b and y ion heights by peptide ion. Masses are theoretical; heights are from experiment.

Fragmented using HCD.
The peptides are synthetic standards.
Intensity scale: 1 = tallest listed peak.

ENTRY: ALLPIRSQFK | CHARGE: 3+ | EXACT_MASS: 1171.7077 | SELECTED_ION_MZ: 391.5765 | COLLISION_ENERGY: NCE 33
# m/z,INTENSITY,label
147.1128,0.22,y1
185.1284,0.26,b2
294.1812,0.12,y2
389.7321,0.03,y6^2
438.2585,1.00,y7^2
494.8005,0.19,y8^2
509.2718,0.04,y4
665.3729,0.11,y5
778.4570,0.16,y6
875.5098,0.39,y7

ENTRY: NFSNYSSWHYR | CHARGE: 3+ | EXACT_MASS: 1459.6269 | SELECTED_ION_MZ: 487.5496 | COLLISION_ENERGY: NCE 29
# m/z,INTENSITY,label
175.1190,0.17,y1
238.1242,0.10,y3^2
262.1186,0.26,b2
331.1639,0.03,y4^2
338.1823,0.41,y2
349.1506,0.05,b3
374.6799,0.18,y5^2
418.1959,0.33,y6^2
475.2412,0.50,y3
499.7276,0.43,y7^2
556.7490,0.41,y8^2
562.2332,0.12,b9^2
600.2651,1.00,y9^2
661.3205,0.23,y4
673.7993,0.11,y10^2
748.3525,0.40,y5
835.3846,0.67,y6
998.4479,0.25,y7
1112.4908,0.02,y8
1123.4592,0.04,b9

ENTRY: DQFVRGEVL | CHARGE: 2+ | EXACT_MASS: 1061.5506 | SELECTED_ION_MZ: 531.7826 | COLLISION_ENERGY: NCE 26
# m/z,INTENSITY,label
132.1019,0.39,y1
231.1703,0.20,y2
244.0928,0.72,b2
391.1612,0.13,b3
410.2398,0.01,y7^2
416.7010,0.21,b7^2
466.2352,0.08,b8^2
490.2296,0.02,b4
573.3355,0.18,y5
646.3307,0.07,b5
672.4039,0.32,y6
703.3522,0.02,b6
819.4723,1.00,y7
832.3948,0.66,b7
931.4632,0.46,b8

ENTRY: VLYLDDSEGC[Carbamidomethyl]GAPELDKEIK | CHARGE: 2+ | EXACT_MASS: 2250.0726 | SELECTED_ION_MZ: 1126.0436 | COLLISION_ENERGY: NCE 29
# m/z,INTENSITY,label
147.1128,0.09,y1
213.1598,0.43,b2
260.1969,0.13,y2
376.2231,0.61,b3
389.2395,0.13,y3
489.3072,0.09,b4
517.3344,0.30,y4
604.3341,0.09,b5
632.3614,0.26,y5
719.3610,0.09,b6
745.4454,0.13,y6
766.8667,0.09,y14^2
806.3931,0.09,b7
824.3802,0.17,y15^2
881.8936,0.13,y16^2
938.4357,0.30,y17^2
971.5408,1.00,y8
1019.9673,0.57,y18^2
1042.5779,0.13,y9
1076.5094,0.09,y19^2
1099.5994,0.30,y10
1259.6300,0.13,y11
1280.5464,0.13,b12
1316.6515,0.48,y12
1445.6941,0.13,y13
1532.7261,0.26,y14
1647.7531,0.13,y15
1762.7800,0.17,y16

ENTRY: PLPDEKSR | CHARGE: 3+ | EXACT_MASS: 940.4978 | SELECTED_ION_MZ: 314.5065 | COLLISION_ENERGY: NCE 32
# m/z,INTENSITY,label
175.1190,0.36,y1
211.1441,0.21,b2
260.1479,0.05,y4^2
262.1510,0.95,y2
317.6614,0.06,y5^2
366.1878,0.37,y6^2
390.2459,0.37,y3
519.2885,0.55,y4
634.3155,1.00,y5
731.3682,0.22,y6

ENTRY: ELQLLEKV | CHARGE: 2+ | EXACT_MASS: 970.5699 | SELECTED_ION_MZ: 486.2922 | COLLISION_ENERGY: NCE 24
# m/z,INTENSITY,label
118.0863,0.14,y1
243.1339,0.23,b2
246.1812,0.54,y2
365.2289,0.24,y6^2
371.1925,0.17,b3
375.2238,0.71,y3
421.7709,0.06,y7^2
427.7527,0.03,b7^2
484.2766,0.10,b4
488.3079,1.00,y4
597.3607,0.07,b5
601.3920,0.77,y5
726.4033,0.07,b6
729.4505,0.44,y6
842.5346,0.01,y7
854.4982,0.03,b7

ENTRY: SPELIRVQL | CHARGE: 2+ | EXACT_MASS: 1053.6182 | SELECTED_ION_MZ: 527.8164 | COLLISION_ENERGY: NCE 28
# m/z,INTENSITY,label
132.1019,0.07,y1
185.0921,0.42,b2
260.1605,0.07,y2
314.1347,0.50,b3
348.7056,0.03,b6^2
359.2289,0.04,y3
398.2398,0.03,b7^2
427.2187,0.24,b4
462.2691,0.23,b8^2
484.3004,1.00,y8^2
515.3300,0.40,y4
540.3028,0.06,b5
628.4141,0.84,y5
696.4039,0.12,b6
741.4981,0.77,y6
795.4723,0.15,b7
870.5407,0.87,y7
923.5309,0.08,b8
967.5935,0.04,y8

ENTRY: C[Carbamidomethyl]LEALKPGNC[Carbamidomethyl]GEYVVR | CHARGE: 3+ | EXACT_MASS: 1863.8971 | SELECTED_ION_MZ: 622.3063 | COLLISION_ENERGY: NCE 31
# m/z,INTENSITY,label
175.1190,0.13,y1
274.1220,0.28,b2
373.2558,0.03,y3
403.1646,0.16,b3
441.7105,0.02,y7^2
474.2017,0.06,b4
536.3191,0.11,y4
575.7691,0.44,y10^2
639.8166,0.40,y11^2
665.3617,0.04,y5
696.3586,0.10,y12^2
722.3832,0.14,y6
731.8772,0.21,y13^2
796.3985,0.61,y14^2
852.9406,0.06,y15^2
882.4138,0.03,y7
1053.4781,0.08,y9
1150.5310,1.00,y10
1278.6260,0.02,y11

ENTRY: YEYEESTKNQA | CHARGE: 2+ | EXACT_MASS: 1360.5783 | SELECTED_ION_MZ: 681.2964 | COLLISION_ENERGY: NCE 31
# m/z,INTENSITY,label
218.1135,0.03,y2
293.1132,1.00,b2
332.1565,0.06,y3
456.1765,0.08,b3
460.2514,0.12,y4
561.2991,0.08,y5
585.2191,0.05,b4
648.3311,0.15,y6
777.3737,0.21,y7
906.4163,0.17,y8
1069.4796,0.25,y9
1144.4794,0.04,b9
1198.5222,0.04,y10

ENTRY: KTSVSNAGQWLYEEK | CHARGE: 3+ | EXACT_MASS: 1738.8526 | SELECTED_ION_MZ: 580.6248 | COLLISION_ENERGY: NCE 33
# m/z,INTENSITY,label
147.1128,0.14,y1
159.0946,0.71,b3^2
230.1499,0.04,b2
252.1448,0.02,b5^2
276.1554,0.37,y2
309.1663,0.05,b6^2
317.1819,0.03,b3
341.1763,0.03,y5^2
344.6848,0.15,b7^2
373.1956,0.09,b8^2
405.1980,0.22,y3
416.2504,0.16,b4
434.2160,0.03,y6^2
437.2249,0.02,b9^2
503.2824,0.08,b5
530.2645,0.05,b10^2
568.2613,1.00,y4
617.3253,0.56,b6
681.3454,0.75,y5
688.3624,0.19,b7
745.3839,0.19,b8
867.4247,0.75,y6
873.4424,0.36,b9
995.4833,0.09,y7
1052.5048,0.13,y8
1059.5217,0.07,b10
1123.5419,0.02,y9

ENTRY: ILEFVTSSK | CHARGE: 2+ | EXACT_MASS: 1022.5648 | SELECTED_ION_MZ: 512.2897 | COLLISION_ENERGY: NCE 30
# m/z,INTENSITY,label
147.1128,0.02,y1
227.1754,0.31,b2
234.1448,0.03,y2
261.1501,0.01,y5^2
321.1768,0.09,y3
356.2180,0.06,b3
422.2245,0.19,y4
455.7477,0.02,y8^2
503.2864,0.02,b4
521.2930,0.12,y5
668.3614,0.33,y6
797.4039,1.00,y7
910.4880,0.35,y8

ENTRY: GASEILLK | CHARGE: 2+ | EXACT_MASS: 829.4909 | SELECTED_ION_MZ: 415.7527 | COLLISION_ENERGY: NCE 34
# m/z,INTENSITY,label
129.0659,0.82,b2
147.1128,0.80,y1
216.0979,0.10,b3
243.6861,0.01,y4^2
260.1969,1.00,y2
345.1405,0.03,b4
351.7234,0.02,y6^2
373.2809,0.63,y3
458.2245,0.02,b5
486.3650,0.55,y4
615.4076,0.19,y5
702.4396,0.58,y6